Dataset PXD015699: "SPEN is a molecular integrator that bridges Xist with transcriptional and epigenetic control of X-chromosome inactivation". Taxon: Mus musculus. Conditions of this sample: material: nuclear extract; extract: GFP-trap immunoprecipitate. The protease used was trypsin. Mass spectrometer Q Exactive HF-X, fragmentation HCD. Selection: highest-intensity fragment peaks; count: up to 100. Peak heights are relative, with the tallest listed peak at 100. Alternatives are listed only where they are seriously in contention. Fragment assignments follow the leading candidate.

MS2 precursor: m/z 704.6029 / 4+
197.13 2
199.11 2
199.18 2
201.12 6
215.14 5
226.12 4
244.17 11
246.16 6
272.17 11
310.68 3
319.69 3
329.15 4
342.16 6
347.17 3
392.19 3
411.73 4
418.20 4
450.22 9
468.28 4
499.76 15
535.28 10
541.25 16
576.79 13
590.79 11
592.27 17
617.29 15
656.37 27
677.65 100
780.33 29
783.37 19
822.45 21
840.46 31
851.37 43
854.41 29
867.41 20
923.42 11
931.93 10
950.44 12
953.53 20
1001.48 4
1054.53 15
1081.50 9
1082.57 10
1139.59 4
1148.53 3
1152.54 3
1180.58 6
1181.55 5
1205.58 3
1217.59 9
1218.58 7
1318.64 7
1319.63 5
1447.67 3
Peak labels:
y(6)	783.37
y(6) 2+	392.19
y(7)	854.41
y(9)	1054.53
y(10)	1217.59
y(11)	1318.64
y(12)	1447.67
y(15) 2+	867.41
y(16) 2+	931.93
b(6)	656.37
b(8)	840.46
b(9)	953.53
b(10)	1082.57
b(11)	1139.59
y(16)-NH3 2+	923.42
b(6)-H2O 2+	319.69
b(8)-H2O	822.45
b(8)-H2O 2+	411.73
b(22)-H2O 2+	1205.58
Best hit: RPLTTSPSLEGTQETYTVAHEENVR, 0.90
Theoretical neutral mass: 2814.3784 Da; Precursor mass error: +1.4 ppm; Bonds covered: 11 of 24; Taxon: Mus musculus; Observed mass: 2814.382 Da; Order not fixed by the main ion series: R1-S6, P7-S8, T12-Q13, T17-V18, H20-R25